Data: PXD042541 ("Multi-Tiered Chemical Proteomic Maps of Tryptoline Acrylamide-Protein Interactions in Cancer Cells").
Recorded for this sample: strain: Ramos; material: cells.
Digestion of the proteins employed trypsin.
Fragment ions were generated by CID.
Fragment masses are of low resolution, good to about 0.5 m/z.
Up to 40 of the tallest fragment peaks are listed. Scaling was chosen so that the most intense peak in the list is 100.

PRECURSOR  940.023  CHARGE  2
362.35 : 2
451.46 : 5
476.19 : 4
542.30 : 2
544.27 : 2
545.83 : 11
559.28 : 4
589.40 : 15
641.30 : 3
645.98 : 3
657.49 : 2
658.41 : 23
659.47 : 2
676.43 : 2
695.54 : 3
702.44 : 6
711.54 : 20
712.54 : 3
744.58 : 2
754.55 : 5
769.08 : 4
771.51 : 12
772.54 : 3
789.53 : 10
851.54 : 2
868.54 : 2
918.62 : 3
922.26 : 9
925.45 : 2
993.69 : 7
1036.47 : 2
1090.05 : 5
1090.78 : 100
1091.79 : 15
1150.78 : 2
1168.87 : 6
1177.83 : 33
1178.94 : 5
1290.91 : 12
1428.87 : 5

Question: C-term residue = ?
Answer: Residue: lysine (K).

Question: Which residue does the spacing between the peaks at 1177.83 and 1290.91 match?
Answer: The two peaks differ by 113.08; this matches leucine or isoleucine (L/I), residue mass 113.08.

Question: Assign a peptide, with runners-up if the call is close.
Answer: INDFVLSPGPQPYK(+304.21)
Reliability: 99%

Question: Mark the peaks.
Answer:
y1: 451.46
y7++: 545.83
b5: 589.40
y9++: 645.98
y10++: 695.54
b6: 702.44
y3: 711.54
y3 isotope: 712.54
y11++: 769.08
b7-H2O: 771.51
b7: 789.53
b8-H2O: 868.54
y5-H2O: 918.62
y6: 993.69
y7: 1090.78
y7 isotope: 1091.79
b11-H2O: 1150.78
b11: 1168.87
y8: 1177.83
y8 isotope: 1178.94
y9: 1290.91
b13: 1428.87

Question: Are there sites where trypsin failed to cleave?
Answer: No.

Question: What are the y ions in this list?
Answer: y1, y3, y6, y7, y8, y9, y10 and y11.